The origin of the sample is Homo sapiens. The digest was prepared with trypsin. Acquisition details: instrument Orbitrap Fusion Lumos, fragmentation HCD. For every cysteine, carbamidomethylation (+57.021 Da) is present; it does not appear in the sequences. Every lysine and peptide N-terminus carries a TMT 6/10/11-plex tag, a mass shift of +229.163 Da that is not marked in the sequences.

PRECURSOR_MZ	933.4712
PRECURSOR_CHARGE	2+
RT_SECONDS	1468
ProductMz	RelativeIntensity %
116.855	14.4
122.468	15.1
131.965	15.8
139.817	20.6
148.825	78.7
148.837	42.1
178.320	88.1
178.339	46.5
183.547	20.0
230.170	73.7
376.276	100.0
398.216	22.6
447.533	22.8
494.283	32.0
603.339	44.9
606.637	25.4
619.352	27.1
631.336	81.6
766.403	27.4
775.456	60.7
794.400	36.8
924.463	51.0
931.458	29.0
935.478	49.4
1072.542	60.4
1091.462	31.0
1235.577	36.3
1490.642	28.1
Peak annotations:
230.17 → intact tag
376.28 → y1
494.28 → b2
603.34 → a3
619.35 → y3
631.34 → b3
766.40 → a4
775.46 → y5
794.40 → b4
924.46 → p-H2O 2+
931.46 → b5
935.48 → y6
1072.54 → y7
1490.64 → b10
First choice: TYHYHCGVQDK - very strong, 99%
Mods: only the fixed ones | Formula: C77[13C]8H126N20[15N]2O23S | Precursor mass error: -0.9 ppm | Intensity explained: 59% | Cleavages seen: 7 of 10 | Source protein: PHD finger protein 6 (PHF6, Q8IWS0) | Position in protein: 300-310 | Precursor neutral mass: 1864.928 Da | Stretches of unproven order: T1-Y2, G7-V8, Q9-D10